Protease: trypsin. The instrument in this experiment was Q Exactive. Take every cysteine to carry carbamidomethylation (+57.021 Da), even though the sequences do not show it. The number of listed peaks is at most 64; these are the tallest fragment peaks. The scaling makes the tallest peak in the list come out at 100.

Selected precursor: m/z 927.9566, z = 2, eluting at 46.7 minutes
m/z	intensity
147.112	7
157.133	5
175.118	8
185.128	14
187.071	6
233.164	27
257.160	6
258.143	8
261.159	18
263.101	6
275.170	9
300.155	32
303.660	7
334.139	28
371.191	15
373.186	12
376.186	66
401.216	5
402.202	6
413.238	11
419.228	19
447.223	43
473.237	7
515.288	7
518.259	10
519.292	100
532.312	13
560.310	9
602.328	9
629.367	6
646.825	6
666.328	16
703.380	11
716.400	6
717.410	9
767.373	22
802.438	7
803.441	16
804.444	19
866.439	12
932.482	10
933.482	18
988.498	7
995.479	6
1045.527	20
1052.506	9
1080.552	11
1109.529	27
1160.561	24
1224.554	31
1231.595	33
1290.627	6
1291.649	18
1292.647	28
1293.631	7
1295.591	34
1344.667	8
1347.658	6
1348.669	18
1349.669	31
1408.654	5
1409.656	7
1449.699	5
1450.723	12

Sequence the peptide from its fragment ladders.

The precursor, m/z 927.9566 with charge state 2+, has neutral mass 1853.899 Da.

For the y series, read from the C-terminus and start from water plus a proton (19.018):
y1 147.112: +128.094 = K
y2 275.170: +128.058 = Q
y4 519.292: +244.122 = a gap consistent with F + P, or L/I + M
y5 666.328: +147.036 = M(+15.99)
y6 767.373: +101.045 = T
y7 866.439: +99.066 = V
y8 995.479: +129.040 = E
y9 1052.506: +57.027 = G
y10 1109.529: +57.023 = G
y11 1224.554: +115.025 = D
y12 1295.591: +71.037 = A
From the final y ion to the full peptide (MH+): 559.31 = residues not identified by this step

b-ion series, N-terminus onward, starting at 1.007 (a proton):
b2 261.159: +260.152 = a gap consistent with F + L/I
b3 376.186: +115.027 = D
b4 447.223: +71.037 = A
b5 560.310: +113.087 = L/I

Putting the steps together: [260.152]DALADGGEVTM[Oxidation][244.122]QK. This is not a full sequence. Leu and Ile weigh the same, so both are written L.

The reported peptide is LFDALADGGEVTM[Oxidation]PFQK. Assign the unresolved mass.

LF accounts for the 260.152 gap (calc. 260.152).
PF accounts for the 244.122 gap (calc. 244.121).
The whole peptide comes to 1853.887 Da, against 1853.899 measured.

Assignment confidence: very strong
Identified fragments: y4 519.292, b3 376.186, b4 447.223, y12 1295.591, y12-64 1231.595, internal DAL 300.155, y11 1224.554, internal FDA 334.139, a2 233.164, y10 1109.529, y11-64 1160.561, y6 767.373, y10-64 1045.527, a4 419.228, b2 261.159, y5 666.328, internal DALA 371.191, internal AL 185.128, a5 532.312, internal PFQ 373.186, y7 866.439, y6-64 703.380, y5-64 602.328, y9 1052.506, b5 560.310, y2 275.170, y2-17 258.143, y1 147.112, internal FD 263.101, internal DA 187.071, y2-18 257.160, y8 995.479, internal AL-28 157.133
Probably mixed in: IGFSTGPNFESSGGIQVR (2+), giving y1 175.118, y6 629.367, y7 716.400, y8 803.441, y9 932.482, y13 1347.658